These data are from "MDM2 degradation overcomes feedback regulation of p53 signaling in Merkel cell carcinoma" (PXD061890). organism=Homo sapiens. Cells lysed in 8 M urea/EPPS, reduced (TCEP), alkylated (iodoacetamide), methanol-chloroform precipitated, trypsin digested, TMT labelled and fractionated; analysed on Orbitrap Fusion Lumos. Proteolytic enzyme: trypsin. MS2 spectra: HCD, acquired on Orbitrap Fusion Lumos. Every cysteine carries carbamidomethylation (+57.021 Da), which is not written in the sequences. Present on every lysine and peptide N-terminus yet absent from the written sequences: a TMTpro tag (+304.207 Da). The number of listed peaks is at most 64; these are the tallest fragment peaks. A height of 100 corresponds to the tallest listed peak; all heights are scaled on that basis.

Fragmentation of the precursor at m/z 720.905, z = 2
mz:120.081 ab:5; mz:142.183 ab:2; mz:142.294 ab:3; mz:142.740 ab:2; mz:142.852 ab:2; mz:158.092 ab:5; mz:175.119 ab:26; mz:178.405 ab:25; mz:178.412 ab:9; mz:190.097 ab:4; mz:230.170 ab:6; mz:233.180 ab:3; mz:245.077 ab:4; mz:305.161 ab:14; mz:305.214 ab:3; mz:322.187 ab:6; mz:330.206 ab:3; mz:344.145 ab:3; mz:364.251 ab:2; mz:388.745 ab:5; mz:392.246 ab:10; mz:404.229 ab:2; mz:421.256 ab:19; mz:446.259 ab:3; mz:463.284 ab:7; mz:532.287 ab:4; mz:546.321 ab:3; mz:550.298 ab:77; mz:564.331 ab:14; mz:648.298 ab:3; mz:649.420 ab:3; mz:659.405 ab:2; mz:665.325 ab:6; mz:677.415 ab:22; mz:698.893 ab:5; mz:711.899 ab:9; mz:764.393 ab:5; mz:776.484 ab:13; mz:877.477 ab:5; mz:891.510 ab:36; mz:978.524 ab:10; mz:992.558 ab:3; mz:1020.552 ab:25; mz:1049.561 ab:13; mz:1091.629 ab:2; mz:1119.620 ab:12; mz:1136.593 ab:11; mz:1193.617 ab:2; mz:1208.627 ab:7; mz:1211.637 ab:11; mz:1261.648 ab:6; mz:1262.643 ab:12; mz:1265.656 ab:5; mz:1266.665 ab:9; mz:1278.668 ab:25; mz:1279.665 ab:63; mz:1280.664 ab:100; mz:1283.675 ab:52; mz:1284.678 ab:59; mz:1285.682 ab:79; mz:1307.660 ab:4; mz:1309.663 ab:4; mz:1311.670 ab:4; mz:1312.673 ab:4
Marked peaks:
175.119,y1
322.187,y2
421.256,y3
550.298,y4
665.325,y5
764.393,y6
877.477,y7
978.524,y8
1049.561,y9
392.246,b1
463.284,b2
564.331,b3
677.415,b4
776.484,b5
891.510,b6
1020.552,b7
1119.620,b8
158.092,y1-NH3
305.161,y2-NH3
404.229,y3-NH3
532.287,y4-H2O
648.298,y5-NH3
546.321,b3-H2O
659.405,b4-H2O
364.251,a1
649.420,a4
992.558,a7
1091.629,a8
711.899,precursor-H2O++
344.145,int. VDE
120.081,imm. F
305.214,tag ion
Best hit: SATLVDEVFR
Conf.: 99%
PTMs: only the fixed ones
Bonds covered: 9 of 9
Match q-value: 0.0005
Protein match: Replication protein A 32 kDa subunit (RPA2, P15927)
Location: 56-65
Organism: Homo sapiens
Specificity: one end was not made by the enzyme
Residues the ladder does not order: none